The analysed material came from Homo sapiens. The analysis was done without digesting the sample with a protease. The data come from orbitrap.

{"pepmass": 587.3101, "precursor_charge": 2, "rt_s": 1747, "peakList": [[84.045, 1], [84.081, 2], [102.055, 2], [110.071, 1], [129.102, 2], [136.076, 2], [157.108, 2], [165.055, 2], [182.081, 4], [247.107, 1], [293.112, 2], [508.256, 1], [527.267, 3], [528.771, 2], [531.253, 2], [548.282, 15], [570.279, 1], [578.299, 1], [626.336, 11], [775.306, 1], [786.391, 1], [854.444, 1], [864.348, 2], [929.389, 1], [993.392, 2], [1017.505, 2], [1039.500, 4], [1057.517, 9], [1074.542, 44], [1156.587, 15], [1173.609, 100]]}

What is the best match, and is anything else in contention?
RYIDTHNRV
Chance of being right: 99%
Other possibilities: none in contention

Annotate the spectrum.
110.071 = imm. H; 136.076 = imm. Y; 508.256 = y4-NH3; 528.771 = b8^2; 531.253 = b4-NH3; 548.282 = b4; 578.299 = prec-H2O^2; 626.336 = y5; 786.391 = b6; 854.444 = y7; 1017.505 = y8; 1039.500 = b8-NH3; 1173.609 = prec

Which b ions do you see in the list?
b4, b6 and b8.